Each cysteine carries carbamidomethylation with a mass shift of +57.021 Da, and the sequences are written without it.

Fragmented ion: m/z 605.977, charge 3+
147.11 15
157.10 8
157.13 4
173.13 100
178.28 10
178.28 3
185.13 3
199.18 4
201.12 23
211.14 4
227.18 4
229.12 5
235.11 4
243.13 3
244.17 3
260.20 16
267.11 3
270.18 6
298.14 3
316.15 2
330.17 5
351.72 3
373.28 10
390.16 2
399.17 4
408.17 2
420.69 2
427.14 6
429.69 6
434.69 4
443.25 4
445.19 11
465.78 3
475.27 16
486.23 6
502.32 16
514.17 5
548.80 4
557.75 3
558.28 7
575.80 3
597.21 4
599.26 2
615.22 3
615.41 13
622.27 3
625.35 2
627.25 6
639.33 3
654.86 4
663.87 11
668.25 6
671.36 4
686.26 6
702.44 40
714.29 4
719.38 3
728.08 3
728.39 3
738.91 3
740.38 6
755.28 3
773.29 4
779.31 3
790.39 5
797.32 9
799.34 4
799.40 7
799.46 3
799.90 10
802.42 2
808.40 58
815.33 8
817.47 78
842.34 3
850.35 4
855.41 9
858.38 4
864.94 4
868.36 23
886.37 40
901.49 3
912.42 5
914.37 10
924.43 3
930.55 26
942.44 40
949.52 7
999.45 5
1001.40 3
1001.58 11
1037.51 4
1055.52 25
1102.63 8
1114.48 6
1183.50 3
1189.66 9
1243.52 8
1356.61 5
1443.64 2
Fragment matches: 147.11 [y1]; 157.13 [int(AL-CO)]; 173.13 [a2]; 185.13 [int(AL)]; 199.18 [int(IL-CO)]; 201.12 [b2]; 227.18 [int(IL)]; 229.12 [int(LD)]; 243.13 [int(LE)]; 260.20 [y2]; 267.11 [int(EH)]; 298.14 [int(LDS-H2O)]; 316.15 [int(LDS)]; 330.17 [int(SLE)]; 351.72 [y6 2+]; 373.28 [y3]; 399.17 [b7-H2O 2+]; 408.17 [b7 2+]; 427.14 [int(CEH)]; 434.69 [b8-H2O 2+]; 443.25 [int(SLEI)]; 445.19 [int(DSLE)]; 465.78 [y8 2+]; 502.32 [y4]; 514.17 [int(CEHS)]; 557.75 [b10 2+]; 599.26 [a5]; 615.41 [y5]; 627.25 [b5]; 654.86 [y12-H2O 2+]; 663.87 [y12 2+]; 702.44 [y6]; 714.29 [b6]; 719.38 [y13-H2O 2+]; 728.39 [y13 2+]; 797.32 [b7-H2O]; 799.40 [y14-H2O 2+]; 799.46 [y7-H2O]; 799.90 [y14-NH3 2+]; 808.40 [y14 2+]; 815.33 [b7]; 817.47 [y7]; 858.38 [a8]; 864.94 [y15 2+]; 868.36 [b8-H2O]; 886.37 [b8]; 930.55 [y8]; 999.45 [b9]; 1001.58 [y9]; 1102.63 [y10]; 1114.48 [b10]; 1183.50 [b11-H2O]; 1189.66 [y11]; 1443.64 [b13]
Possible peptides: {"SLCEHSTALDSLEILK": "99%"}
Protein match: 5'-3' DNA helicase ZGRF1 (ZGRF1, Q86YA3); Order not fixed by the main ion series: none

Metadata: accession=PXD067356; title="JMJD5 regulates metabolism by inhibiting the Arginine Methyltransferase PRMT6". Species listed for the study: Homo sapiens and Mus musculus. Recorded for this sample: genotype: JMJD5 catalytically dead mutant. Proteins were subjected to digestion with trypsin. Mass spectrometer: Orbitrap Fusion Lumos. Fragmentation method: HCD.